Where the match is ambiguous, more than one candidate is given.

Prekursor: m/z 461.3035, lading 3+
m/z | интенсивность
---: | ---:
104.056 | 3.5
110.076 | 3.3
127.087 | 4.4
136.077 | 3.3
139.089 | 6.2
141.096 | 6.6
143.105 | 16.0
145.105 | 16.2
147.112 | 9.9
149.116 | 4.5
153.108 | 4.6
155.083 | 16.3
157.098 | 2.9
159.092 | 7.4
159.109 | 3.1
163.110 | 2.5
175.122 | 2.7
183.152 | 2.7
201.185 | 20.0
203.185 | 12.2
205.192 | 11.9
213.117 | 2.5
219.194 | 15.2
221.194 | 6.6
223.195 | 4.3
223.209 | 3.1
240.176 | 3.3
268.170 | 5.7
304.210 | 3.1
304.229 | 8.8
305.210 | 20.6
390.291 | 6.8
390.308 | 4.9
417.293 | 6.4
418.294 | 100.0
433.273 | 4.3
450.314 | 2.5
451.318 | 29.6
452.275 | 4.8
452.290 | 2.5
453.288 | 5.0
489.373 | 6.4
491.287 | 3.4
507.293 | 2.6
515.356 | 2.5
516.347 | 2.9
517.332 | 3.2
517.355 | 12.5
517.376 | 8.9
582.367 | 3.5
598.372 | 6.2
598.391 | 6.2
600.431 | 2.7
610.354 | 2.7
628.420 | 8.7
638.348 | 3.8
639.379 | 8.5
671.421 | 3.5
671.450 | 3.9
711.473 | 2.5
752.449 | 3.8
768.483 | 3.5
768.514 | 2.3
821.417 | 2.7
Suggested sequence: [iTRAQ8plex]-LVPGLFK[iTRAQ8plex], high
Calculated mass: 1380.8954 Da
Precursor mass error: -4.9 ppm
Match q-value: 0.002
Observed mass: 1380.889 Da
Marked peaks: 418.294 (b1); 451.318 (y1); 305.210 (intact tag); 517.355 (b2); 489.373 (a2); 598.391 (y2); 390.308 (a1); 433.273 (y5(2+)); 671.450 (b4); 768.483 (y4); 711.473 (y3)

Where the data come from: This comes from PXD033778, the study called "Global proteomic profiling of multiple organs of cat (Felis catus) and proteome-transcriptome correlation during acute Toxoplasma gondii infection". The sample was taken from Felis catus. Sample conditions: time: 7 days post-infection. The proteins were cleaved with trypsin. The instrument used was TripleTOF 5600.